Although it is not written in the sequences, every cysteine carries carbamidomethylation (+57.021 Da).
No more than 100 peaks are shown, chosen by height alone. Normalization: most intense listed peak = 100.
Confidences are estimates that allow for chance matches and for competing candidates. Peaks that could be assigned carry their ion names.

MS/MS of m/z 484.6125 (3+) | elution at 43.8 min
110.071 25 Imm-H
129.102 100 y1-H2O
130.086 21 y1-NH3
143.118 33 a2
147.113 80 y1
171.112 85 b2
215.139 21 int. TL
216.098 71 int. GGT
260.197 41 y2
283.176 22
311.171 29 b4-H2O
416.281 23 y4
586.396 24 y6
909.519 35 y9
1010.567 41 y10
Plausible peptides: {"LGGTLTGEHGIGVLK": "very strong"}
Formula: C64H110N18O20
Backbone bonds with an ion: 7 of 14
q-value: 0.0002
Measured neutral mass: 1450.816 Da
Stretches of unproven order: L1-G2, G3-L5, G7-H9, G10-I11, G12-V13

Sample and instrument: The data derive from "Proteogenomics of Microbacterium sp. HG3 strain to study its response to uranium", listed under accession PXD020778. The sample originates from Microbacterium sp. Experimental condition: strain: HG3. The sample was digested using trypsin. Measured on Q Exactive HF.